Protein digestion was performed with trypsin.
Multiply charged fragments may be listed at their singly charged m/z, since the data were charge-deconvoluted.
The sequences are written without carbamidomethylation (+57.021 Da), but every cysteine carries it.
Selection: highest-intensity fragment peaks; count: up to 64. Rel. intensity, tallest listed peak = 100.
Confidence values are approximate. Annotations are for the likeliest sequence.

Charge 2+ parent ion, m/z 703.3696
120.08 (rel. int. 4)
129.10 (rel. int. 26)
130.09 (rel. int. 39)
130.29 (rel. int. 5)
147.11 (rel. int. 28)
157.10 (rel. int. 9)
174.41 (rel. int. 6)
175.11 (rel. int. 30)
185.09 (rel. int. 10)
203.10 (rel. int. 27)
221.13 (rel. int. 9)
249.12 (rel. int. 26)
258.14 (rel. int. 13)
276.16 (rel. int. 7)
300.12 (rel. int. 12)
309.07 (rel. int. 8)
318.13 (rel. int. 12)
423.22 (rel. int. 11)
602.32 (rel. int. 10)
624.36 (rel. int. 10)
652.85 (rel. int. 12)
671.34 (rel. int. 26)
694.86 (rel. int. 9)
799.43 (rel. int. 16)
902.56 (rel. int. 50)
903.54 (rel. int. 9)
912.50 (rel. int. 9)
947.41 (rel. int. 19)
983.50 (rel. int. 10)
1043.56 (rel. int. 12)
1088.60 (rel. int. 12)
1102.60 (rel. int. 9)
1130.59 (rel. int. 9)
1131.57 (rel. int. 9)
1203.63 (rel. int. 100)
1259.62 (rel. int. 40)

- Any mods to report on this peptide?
  None.

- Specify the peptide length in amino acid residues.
  Peptide length = 12 residues.

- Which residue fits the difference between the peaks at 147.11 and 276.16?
  The match is glutamate (E): gap 129.05, residue mass 129.04.

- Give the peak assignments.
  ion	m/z
F immonium	120.08
y1-H2O	129.10
y1-NH3	130.09
y1	147.11
a2	175.11
b2-H2O	185.09
b2	203.10
y2-H2O	258.14
y2	276.16
b3-H2O	300.12
b3	318.13
y3	423.22
y10(2+)	602.32
y11(2+)	652.85
precursor-NH3(2+)	694.86
y7	902.56
b9	983.50
y9	1088.60
b10	1130.59
y10	1203.63
b11	1259.62

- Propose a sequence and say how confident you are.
  - TTDADLRPLFEK (high, 99%)

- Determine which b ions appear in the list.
  b2, b3, b9, b10 and b11.

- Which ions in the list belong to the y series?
  y1, y2, y3, y7, y9, y10 and y11.

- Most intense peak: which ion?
  The peak at m/z 1203.63 is y10: the last 10 residues (DADLRPLFEK), charge 1+.